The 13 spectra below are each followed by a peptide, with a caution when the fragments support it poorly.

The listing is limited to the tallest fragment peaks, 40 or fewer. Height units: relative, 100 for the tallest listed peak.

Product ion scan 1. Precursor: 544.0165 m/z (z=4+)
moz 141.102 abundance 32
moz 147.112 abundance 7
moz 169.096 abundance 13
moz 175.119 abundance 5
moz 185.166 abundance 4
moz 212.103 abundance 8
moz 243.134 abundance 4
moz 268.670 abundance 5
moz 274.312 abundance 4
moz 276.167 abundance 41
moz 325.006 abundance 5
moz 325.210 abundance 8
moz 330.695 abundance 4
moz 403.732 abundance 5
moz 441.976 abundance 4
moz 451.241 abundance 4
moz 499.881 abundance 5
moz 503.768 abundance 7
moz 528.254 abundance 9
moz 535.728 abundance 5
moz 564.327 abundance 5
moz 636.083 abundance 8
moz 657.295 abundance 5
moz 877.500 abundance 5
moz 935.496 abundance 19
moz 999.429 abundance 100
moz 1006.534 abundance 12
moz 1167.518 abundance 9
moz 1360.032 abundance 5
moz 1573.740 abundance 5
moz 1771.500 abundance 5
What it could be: {"[+57.0215]-HQKIIEEAPAPNMEHDTR": "45%", "H[+57.0215]QKIIEEAPAPNMEHDTR": "25%", "something unlisted": "30%"}
The fragments leave the site open.
Fragment annotation for the first candidate: 141.102 -> internal AP-CO, 169.096 -> internal AP, 175.119 -> y1, 212.103 -> internal PN, 243.134 -> internal IE, 276.167 -> y2, 330.695 -> b5-NH3 2+, 403.732 -> b6 2+, 451.241 -> b3, 503.768 -> b8 2+, 528.254 -> y4, 564.327 -> b4, 657.295 -> y5, 935.496 -> b7, 999.429 -> y8, 1006.534 -> b8, 1167.518 -> y10

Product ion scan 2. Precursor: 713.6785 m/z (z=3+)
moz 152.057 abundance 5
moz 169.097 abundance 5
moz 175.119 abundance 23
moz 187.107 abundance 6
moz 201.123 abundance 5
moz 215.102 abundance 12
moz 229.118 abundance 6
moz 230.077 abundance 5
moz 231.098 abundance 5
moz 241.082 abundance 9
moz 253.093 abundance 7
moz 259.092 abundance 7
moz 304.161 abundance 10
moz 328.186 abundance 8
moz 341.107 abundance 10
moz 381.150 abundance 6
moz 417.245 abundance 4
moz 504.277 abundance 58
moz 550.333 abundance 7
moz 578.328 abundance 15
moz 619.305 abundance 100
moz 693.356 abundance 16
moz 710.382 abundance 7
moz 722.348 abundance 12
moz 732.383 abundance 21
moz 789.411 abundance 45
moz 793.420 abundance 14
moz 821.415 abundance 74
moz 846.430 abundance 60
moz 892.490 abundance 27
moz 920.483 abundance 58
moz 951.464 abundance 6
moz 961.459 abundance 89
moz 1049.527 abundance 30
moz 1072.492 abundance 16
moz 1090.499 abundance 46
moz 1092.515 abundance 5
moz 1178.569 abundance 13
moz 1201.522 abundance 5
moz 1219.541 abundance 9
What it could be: {"VDILHDQVEEN[+0.9840]GGLDSLER": "99%"}
Fragment annotation: 175.119 -> y1, 187.107 -> a2, 201.123 -> internal SL, 215.102 -> b2, 229.118 -> internal DI, 230.077 -> internal N[+0.9840]GG, 231.098 -> internal EE-CO, 241.082 -> internal EE-H2O, 253.093 -> internal HD, 259.092 -> internal EE, 304.161 -> y2, 328.186 -> b3, 381.150 -> internal HDQ, 417.245 -> y3, 504.277 -> y4, 550.333 -> a5, 578.328 -> b5, 619.305 -> y5, 693.356 -> b6, 732.383 -> y6, 789.411 -> y7, 793.420 -> a7, 821.415 -> b7, 846.430 -> y8, 892.490 -> a8, 920.483 -> b8, 961.459 -> y9, 1049.527 -> b9, 1072.492 -> y10-H2O, 1090.499 -> y10, 1178.569 -> b10, 1201.522 -> y11-H2O, 1219.541 -> y11

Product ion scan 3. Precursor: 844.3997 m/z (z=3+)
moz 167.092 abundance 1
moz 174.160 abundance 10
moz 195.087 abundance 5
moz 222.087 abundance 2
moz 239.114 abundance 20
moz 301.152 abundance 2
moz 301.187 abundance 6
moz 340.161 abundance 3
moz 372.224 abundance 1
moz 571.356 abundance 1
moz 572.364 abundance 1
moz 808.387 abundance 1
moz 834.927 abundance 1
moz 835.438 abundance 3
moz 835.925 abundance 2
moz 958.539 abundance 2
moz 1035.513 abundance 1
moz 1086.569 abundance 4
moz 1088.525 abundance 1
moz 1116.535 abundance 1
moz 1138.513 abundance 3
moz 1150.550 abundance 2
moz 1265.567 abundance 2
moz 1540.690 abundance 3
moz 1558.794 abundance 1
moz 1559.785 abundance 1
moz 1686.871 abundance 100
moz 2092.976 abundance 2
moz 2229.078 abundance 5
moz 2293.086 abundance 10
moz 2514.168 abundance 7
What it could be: {"THTVTSGVAHGAFDN[+0.9840]DVDALM[+15.9949]SLR": "90%"}
Fragment annotation: 239.114 -> b2, 340.161 -> b3, 571.356 -> y5-CH4SO, 1035.513 -> y9, 1150.550 -> y10, 1265.567 -> y11, 1540.690 -> y14, 2092.976 -> y20, 2229.078 -> y22-CH4SO, 2293.086 -> y22

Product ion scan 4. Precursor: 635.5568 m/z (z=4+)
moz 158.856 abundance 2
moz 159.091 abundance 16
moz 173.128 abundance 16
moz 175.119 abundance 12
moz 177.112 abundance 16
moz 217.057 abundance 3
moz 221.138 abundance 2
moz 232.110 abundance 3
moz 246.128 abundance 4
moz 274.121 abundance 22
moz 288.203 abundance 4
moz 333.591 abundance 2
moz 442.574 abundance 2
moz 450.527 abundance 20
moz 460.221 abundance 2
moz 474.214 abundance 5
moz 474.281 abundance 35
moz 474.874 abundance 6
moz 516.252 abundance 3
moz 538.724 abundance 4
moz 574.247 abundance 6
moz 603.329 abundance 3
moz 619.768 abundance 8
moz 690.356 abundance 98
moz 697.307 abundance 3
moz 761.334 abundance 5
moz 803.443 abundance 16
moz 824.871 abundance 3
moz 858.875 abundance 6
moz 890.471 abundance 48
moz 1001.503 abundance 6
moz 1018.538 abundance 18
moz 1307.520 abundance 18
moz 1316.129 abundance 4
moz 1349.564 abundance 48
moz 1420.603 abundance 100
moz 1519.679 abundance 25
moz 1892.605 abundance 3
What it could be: {"IC[+57.0215]VDGEHSHWQAVQSLSEWLR at M+2": "99%"}
Fragment annotation: 159.091 -> imm W, 175.119 -> y1, 246.128 -> a2, 274.121 -> b2, 288.203 -> y2, 450.527 -> b11 3+, 474.214 -> b12 3+, 474.281 -> y3, 603.329 -> y4, 690.356 -> y5, 803.443 -> y6, 858.875 -> b15-H2O 2+, 890.471 -> y7, 1001.503 -> y8-NH3, 1018.538 -> y8, 1349.564 -> b11, 1420.603 -> b12, 1519.679 -> b13

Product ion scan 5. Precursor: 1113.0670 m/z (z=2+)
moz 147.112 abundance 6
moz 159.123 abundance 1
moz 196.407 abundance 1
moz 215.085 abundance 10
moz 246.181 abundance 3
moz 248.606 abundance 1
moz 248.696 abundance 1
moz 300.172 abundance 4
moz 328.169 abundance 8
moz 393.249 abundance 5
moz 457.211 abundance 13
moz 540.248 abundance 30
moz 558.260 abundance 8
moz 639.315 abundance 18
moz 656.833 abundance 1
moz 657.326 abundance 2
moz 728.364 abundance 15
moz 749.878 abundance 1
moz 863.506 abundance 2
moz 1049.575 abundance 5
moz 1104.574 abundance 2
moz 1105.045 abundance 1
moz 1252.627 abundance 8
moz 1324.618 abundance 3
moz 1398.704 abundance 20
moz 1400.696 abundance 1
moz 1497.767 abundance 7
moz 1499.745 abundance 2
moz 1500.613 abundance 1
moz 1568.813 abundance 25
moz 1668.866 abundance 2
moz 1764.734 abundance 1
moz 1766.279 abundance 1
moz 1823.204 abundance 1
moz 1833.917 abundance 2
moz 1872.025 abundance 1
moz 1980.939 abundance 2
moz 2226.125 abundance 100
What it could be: {"[+26.0157]-MGIETVAVFSDADRNSLFVK": "90%"}
Fragment annotation: 147.112 -> y1, 215.085 -> b2, 246.181 -> y2, 300.172 -> a3, 328.169 -> b3, 393.249 -> y3, 457.211 -> b4, 540.248 -> b5-H2O, 558.260 -> b5, 639.315 -> b6-H2O, 657.326 -> b6, 728.364 -> b7, 863.506 -> y7, 1049.575 -> y9, 1398.704 -> y12, 1497.767 -> y13, 1568.813 -> y14

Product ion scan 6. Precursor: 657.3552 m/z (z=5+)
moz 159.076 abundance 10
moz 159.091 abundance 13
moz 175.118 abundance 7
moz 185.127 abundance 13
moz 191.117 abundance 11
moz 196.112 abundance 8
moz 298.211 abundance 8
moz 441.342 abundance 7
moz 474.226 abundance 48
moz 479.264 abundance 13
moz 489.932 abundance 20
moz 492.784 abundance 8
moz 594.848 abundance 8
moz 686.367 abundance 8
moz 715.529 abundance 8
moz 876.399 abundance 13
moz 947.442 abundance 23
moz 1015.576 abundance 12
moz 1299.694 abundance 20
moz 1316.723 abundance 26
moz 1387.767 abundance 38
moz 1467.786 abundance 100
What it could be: {"DRIAPHLATLVEAVN[+0.9840]DVPASVEPSAVALRDR": "50%", "DRIAPHLATLVEAVNDVPASVEPSAVALRDR at M+1": "10%", "something unlisted": "40%"}
A deamidated peptide is hard to tell from a heavier isotope of the unmodified one.
Fragment annotation for the first candidate: 159.076 -> internal AS, 175.118 -> y1, 185.127 -> internal IA, 479.264 -> b9-H2O 2+, 489.932 -> y14 3+, 492.784 -> y9 2+, 1299.694 -> y12, 1316.723 -> b12, 1387.767 -> b13, 1467.786 -> y14

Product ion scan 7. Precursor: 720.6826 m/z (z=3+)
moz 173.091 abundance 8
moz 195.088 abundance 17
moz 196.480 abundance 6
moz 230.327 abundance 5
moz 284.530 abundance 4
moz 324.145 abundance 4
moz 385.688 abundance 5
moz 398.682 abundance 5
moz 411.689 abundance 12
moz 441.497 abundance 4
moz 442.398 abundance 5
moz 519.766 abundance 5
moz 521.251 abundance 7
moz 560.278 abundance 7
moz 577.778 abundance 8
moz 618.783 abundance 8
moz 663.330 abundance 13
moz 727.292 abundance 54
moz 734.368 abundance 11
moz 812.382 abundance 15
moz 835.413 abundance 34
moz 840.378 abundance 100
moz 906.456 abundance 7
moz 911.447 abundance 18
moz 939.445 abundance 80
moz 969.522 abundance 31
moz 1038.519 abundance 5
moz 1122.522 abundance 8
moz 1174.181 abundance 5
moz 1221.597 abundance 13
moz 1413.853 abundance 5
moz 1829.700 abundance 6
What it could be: {"GRC[+57.0215]HDTLVVDTATAAATSGEK": "90%"}
Fragment annotation: 173.091 -> internal TA, 411.689 -> b7-H2O 2+, 519.766 -> b9 2+, 521.251 -> y5, 663.330 -> y7, 727.292 -> b6, 734.368 -> y8, 812.382 -> a7, 835.413 -> y9, 840.378 -> b7, 906.456 -> y10, 911.447 -> a8, 939.445 -> b8, 1038.519 -> b9, 1122.522 -> y12, 1221.597 -> y13

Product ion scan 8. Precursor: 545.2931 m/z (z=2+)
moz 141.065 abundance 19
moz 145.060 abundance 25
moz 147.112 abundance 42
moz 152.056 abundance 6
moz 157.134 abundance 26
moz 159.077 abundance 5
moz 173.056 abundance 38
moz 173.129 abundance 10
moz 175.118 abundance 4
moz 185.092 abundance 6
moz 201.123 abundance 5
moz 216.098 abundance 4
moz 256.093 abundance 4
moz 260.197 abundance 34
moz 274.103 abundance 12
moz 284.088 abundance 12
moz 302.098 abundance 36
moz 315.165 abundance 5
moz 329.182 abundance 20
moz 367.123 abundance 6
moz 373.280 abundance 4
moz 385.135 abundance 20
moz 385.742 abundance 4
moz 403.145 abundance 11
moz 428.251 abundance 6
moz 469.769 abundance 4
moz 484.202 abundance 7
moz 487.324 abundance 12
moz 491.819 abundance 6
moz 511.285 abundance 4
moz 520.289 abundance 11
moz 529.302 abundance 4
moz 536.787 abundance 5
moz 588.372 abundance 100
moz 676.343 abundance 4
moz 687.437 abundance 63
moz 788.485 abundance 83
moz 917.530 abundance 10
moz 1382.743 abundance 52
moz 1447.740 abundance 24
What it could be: {"N[+0.9840]GETVTNIIK": "99%"}
Fragment annotation: 145.060 -> a2, 147.112 -> y1, 173.056 -> b2, 173.129 -> internal TV-CO, 201.123 -> internal TV, 216.098 -> internal TN, 260.197 -> y2, 274.103 -> a3, 284.088 -> b3-H2O, 302.098 -> b3, 315.165 -> internal VTN, 329.182 -> internal TNI, 373.280 -> y3, 385.135 -> b4-H2O, 385.742 -> y7-H2O 2+, 403.145 -> b4, 428.251 -> internal VTNI, 484.202 -> b5-H2O, 487.324 -> y4, 588.372 -> y5, 687.437 -> y6, 788.485 -> y7, 917.530 -> y8

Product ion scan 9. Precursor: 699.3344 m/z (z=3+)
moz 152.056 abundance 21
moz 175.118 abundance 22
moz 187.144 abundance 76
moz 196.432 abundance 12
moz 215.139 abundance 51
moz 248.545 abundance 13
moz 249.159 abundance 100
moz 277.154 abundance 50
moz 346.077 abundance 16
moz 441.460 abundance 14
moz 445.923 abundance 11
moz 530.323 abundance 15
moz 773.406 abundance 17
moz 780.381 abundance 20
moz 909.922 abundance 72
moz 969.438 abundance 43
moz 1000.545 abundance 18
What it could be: {"LYMEYGNSHQVNEIIER at M+1": "90%"}
Fragment annotation: 175.118 -> y1, 249.159 -> a2, 277.154 -> b2, 530.323 -> y4, 773.406 -> y6, 909.922 -> y15 2+, 1000.545 -> y8

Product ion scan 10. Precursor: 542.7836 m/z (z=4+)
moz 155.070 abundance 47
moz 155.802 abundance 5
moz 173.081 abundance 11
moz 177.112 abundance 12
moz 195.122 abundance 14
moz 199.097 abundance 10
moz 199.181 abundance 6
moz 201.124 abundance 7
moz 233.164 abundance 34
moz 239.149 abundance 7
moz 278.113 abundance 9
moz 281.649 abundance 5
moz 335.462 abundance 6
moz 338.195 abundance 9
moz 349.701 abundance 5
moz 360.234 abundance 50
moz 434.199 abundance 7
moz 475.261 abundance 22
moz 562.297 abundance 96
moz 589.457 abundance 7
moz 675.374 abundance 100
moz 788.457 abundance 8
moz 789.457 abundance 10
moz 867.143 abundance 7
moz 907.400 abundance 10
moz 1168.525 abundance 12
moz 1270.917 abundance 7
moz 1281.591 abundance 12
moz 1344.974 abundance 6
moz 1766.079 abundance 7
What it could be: {"LFNTHYVEYNVLLSN[+0.9840]GRK": "90%"}
Fragment annotation: 201.124 -> internal LS, 233.164 -> a2, 278.113 -> internal YN, 281.649 -> y5 2+, 338.195 -> y6 2+, 360.234 -> y3, 475.261 -> y4, 562.297 -> y5, 675.374 -> y6, 788.457 -> y7, 1281.591 -> b10

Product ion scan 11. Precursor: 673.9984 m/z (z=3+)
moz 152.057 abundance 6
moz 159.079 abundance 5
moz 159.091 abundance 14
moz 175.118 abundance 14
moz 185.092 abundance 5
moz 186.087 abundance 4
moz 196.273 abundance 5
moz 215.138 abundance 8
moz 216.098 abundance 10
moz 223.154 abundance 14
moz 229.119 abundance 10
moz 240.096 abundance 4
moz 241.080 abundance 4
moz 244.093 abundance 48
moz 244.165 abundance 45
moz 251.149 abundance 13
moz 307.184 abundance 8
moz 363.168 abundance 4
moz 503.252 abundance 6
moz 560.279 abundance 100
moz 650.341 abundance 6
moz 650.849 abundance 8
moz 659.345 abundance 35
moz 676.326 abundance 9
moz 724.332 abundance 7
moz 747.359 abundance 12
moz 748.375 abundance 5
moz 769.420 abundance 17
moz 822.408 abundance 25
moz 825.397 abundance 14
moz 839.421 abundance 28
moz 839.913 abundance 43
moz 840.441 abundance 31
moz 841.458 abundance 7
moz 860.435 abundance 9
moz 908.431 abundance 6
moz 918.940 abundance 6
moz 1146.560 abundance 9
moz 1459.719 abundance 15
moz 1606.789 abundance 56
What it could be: {"GGEVAFC[+57.0215]ELLEDRN[+0.9840]GKPK": "75%", "something unlisted": "25%"}
Fragment annotation: 216.098 -> a3, 244.093 -> b3, 244.165 -> y2, 839.421 -> y14 2+, 1459.719 -> y12, 1606.789 -> y13

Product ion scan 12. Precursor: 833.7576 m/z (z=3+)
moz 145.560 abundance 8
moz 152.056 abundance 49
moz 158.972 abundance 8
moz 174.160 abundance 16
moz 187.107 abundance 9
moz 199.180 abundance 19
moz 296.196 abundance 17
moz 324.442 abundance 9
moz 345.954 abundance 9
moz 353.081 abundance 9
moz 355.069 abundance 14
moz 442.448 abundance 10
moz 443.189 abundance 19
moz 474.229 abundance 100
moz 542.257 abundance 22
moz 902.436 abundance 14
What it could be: {"DVNNVPVVLSSSVN[+0.9840]GISNNIPSDR at M+2": "60%", "something unlisted": "40%"}
Fragment annotation: 187.107 -> a2, 296.196 -> internal VPV, 443.189 -> b4, 474.229 -> y4, 542.257 -> b5, 902.436 -> y8

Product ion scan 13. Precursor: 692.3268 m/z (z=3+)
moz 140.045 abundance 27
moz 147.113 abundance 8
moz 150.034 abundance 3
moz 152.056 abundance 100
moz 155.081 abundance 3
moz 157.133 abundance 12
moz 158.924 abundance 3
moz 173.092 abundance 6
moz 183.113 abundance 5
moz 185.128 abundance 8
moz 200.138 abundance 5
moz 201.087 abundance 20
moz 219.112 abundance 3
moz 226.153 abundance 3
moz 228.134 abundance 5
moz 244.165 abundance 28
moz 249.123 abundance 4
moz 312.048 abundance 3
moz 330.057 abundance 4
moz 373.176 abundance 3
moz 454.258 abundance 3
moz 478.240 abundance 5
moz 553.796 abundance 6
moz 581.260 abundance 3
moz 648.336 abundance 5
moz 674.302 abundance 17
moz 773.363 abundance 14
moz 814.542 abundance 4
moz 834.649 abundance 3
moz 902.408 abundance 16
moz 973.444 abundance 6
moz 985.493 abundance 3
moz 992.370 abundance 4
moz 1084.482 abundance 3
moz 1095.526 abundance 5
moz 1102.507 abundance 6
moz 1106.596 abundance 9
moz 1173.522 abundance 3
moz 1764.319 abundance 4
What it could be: {"LAEESVTATAEAEVDEDAPK": "90%"}
Fragment annotation: 147.113 -> y1, 157.133 -> a2, 185.128 -> b2, 226.153 -> y2-H2O, 244.165 -> y2, 674.302 -> y6, 773.363 -> y7, 902.408 -> y8, 973.444 -> y9, 1084.482 -> y10-H2O, 1102.507 -> b11, 1173.522 -> y11

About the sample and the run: The biological material was derived from Caenorhabditis elegans. The proteins underwent trypsin digestion. Source instrument: Q Exactive. Fragments with a clear isotope pattern were recalculated as singly charged ions.